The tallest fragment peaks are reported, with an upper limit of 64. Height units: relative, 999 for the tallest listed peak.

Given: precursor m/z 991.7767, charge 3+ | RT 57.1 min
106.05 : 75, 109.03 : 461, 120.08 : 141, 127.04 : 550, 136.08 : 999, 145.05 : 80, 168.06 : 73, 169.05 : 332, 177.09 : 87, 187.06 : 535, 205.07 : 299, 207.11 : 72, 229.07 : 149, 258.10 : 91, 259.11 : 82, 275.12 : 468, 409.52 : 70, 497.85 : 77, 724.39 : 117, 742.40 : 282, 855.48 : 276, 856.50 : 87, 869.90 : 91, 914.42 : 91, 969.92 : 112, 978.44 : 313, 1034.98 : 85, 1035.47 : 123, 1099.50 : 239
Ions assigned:
mz,ion
106.05,y1 +S
177.09,y2 +A
275.12,b2 +HH
742.40,b7
855.48,b8 +I
978.44,b21^2+
1034.98,b22^2+ +I
1099.50,b23^2+ +E
724.39,b7-H2O
869.90,b19-NH3^2+
969.92,b21-NH3^2+
120.08,immonium F
136.08,immonium Y
Proposed peptide: HHPAVTVIGGPSGDDGGNSAEIEFDSSYAS
Posterior probability: 90%
Other contenders: none in contention
Mods: none
Calculated monoisotopic mass: 2972.3060 Da
Mass error: +0.8 ppm
Matched intensity: 51%
Protein: GPI anchored protein, putative (AFUA_4G09600, Q4WPK6)
Position in protein: 91-120
Residues the ladder does not order: P3-V7, G9-E21, F24-Y28

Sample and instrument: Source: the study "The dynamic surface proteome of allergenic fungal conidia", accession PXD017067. Proteins were digested with trypsin. What were the spectra measured on? Q Exactive.